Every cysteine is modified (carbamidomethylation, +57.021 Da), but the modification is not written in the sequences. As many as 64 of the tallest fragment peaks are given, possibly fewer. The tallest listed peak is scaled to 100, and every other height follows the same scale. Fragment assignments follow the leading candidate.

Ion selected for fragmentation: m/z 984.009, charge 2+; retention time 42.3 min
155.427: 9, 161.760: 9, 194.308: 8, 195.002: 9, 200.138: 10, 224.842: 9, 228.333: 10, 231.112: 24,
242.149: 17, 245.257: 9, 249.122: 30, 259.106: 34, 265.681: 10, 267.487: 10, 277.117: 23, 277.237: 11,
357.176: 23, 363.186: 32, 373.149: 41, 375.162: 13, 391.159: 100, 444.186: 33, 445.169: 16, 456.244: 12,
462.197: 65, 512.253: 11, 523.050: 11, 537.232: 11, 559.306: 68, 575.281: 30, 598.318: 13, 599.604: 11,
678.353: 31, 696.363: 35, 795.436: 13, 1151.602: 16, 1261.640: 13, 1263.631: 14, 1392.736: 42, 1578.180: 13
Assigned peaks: 363.19 y3; 559.31 y5; 696.36 y6; 795.44 y7; 1151.60 y10; 1392.74 y12; 277.12 b2; 391.16 b3; 462.20 b4; 575.28 b5; 678.35 y6-18; 1261.64 y11-18; 259.11 b2-18; 373.15 b3-18; 444.19 b4-18; 445.17 b4-17; 249.12 a2; 242.15 internal-LQ; 357.18 internal-LQD; 456.24 internal-DIQV
Rank 1: [Acetyl]-SFNAILQDIQVHPVTDK [85%]; other [15%]
Mods: acetylation on the N-terminus; Chemical formula: C88H139N23O28; Matched intensity: 75%; Bond coverage: 9 of 16; Measured neutral mass: 1966.003 Da; Order not fixed by the main ion series: S1-F2, L6-Q7, D8-Q10, P13-V14, T15-K17

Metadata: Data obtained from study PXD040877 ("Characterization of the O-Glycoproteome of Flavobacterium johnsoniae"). Organism: Flavobacterium johnsoniae UW101. Recorded for this sample: strain: UW101; material: soluble fraction; extract: SDS-PAGE gel bands, trypsin digest. The protease used was trypsin. Data acquired on Orbitrap Fusion Lumos.